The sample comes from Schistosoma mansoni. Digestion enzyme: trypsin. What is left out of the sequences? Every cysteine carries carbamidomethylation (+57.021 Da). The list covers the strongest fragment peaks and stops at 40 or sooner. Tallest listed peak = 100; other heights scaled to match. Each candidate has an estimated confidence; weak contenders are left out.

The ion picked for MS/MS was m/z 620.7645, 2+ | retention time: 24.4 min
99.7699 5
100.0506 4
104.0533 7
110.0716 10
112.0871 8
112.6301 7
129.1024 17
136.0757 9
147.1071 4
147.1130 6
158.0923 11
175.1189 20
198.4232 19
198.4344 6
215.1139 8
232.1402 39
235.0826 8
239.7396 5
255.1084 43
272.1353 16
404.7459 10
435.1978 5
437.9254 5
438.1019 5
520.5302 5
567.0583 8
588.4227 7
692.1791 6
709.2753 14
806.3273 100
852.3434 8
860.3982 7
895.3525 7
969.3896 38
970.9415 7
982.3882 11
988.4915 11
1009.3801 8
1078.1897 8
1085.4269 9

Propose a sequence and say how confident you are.
  DRYPGCMEGR: 0.99

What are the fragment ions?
{"imm. M": 104.0533, "imm. R-NH3": 112.0871, "imm. Y": 136.0757, "y1-NH3+": 158.0923, "y1+": 175.1189, "y2-NH3+": 215.1139, "y2+": 232.1402, "b2-NH3+": 255.1084, "b2+": 272.1353, "b3+": 435.1978, "y6+": 709.2753, "y7+": 806.3273, "y8+": 969.3896, "b8+": 1009.3801}

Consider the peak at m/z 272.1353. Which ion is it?
The peak at m/z 272.1353 is assigned to b2+, which represents the first 2 residues (DR), charge 1+.